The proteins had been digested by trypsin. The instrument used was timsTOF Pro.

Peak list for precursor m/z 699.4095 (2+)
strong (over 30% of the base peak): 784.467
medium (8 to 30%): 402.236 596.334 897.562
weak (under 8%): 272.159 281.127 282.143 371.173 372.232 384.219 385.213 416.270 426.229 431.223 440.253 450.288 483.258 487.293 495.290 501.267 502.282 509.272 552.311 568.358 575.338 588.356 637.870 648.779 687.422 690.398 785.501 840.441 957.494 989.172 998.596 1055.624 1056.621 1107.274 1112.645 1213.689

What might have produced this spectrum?
ALTGGTLPLSAAVAR - 0.99

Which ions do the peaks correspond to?
487.293 y5+, 687.422 y7+ +LS, 784.467 y8+ +P, 897.562 y9+ +L, 998.596 y10+ +T, 1055.624 y11+ +G, 1112.645 y12+ +G, 1213.689 y13+ +T, 501.267 b6+, 384.219 y8-NH3++, 483.258 b6-H2O+, 596.334 b7-H2O+, 690.398 precursor-H2O++, 272.159 internal LTG, 440.253 internal PLSAA

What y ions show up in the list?
y5, y7, y8, y9, y10, y11, y12 and y13.